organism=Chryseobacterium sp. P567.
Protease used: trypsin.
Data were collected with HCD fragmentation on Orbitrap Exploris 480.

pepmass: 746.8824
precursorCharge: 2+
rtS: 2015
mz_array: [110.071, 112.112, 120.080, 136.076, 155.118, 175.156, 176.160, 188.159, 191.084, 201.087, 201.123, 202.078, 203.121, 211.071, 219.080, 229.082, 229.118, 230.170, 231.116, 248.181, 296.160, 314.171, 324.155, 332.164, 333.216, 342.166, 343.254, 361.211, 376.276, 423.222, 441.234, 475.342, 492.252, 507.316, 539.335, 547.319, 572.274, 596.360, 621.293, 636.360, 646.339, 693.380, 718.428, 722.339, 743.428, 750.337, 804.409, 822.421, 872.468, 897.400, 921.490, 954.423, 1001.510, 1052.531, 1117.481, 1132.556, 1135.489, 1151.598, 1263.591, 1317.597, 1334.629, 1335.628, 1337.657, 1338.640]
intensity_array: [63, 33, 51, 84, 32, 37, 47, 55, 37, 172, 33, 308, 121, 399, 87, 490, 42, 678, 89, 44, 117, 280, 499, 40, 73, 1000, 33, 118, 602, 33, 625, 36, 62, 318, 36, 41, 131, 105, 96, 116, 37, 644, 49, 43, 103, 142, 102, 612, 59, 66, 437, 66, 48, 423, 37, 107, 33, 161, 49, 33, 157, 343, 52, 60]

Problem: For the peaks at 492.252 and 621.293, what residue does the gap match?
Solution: The peaks are 129.041 apart, matching glutamate (E) with residue mass 129.043.

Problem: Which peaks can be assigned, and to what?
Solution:
ion	m/z
y1	376.28
y2	539.34
y3	596.36
y4	743.43
y5	872.47
y6	1001.51
y7	1132.56
b1	361.21
b2	492.25
b3	621.29
b4	750.34
b5	897.40
b6	954.42
b7	1117.48
a1	333.22
a4	722.34
imm F	120.08
imm Y	136.08
whole tag	230.17

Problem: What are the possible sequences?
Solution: [+229.1629]-MMEEFGYK[+229.1629]
ID confidence: 0.99